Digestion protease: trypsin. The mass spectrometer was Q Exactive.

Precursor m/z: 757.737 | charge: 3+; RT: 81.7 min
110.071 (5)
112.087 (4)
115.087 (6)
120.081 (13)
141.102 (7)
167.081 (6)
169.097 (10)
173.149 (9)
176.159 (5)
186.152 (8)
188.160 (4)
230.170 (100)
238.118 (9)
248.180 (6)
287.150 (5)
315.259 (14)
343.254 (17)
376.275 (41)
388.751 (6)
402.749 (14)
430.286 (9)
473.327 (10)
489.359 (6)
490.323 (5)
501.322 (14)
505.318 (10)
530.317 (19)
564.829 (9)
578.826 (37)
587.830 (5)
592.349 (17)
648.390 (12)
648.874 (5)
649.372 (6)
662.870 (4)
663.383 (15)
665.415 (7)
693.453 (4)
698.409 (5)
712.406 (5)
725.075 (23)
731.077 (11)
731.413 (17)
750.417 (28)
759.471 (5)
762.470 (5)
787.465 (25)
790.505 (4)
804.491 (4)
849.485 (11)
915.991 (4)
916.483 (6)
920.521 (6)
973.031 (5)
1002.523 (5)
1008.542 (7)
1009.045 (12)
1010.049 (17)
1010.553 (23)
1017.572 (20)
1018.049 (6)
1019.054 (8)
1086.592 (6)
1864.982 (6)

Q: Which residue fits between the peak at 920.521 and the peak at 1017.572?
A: Taking the difference yields 97.051, in agreement with proline (P), residue mass 97.053.

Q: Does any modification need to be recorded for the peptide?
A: Yes. On the peptide: a TMT 6/10/11-plex tag on the N-terminus, phosphorylation on S8 and a TMT 6/10/11-plex tag on K16.

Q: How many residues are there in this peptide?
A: Number of residues: 16.

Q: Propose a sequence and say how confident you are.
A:
* [+229.1629]-LSAFRPWS[+79.9663]PAVSASEK[+229.1629] - 99%

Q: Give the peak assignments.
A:
112.087 imm. R-NH3
120.081 imm. F
141.102 PA-CO internal
169.097 PA internal
230.170 tag ion
315.259 a1
343.254 b1
376.275 y1
402.749 b5 2+
430.286 b2
473.327 a3
501.322 b3
505.318 y2
578.826 b8-H3PO4 2+
592.349 y3
648.390 b4
662.870 b10-H3PO4 2+
663.383 y4
712.406 b11-H3PO4 2+
725.075 p-H3PO4 3+
750.417 y5
787.465 b5-NH3
804.491 b5
849.485 y6
915.991 y15-H3PO4 2+
920.521 y7
1017.572 y8
1086.592 y9-H3PO4

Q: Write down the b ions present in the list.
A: b1, b2, b3, b4 and b5.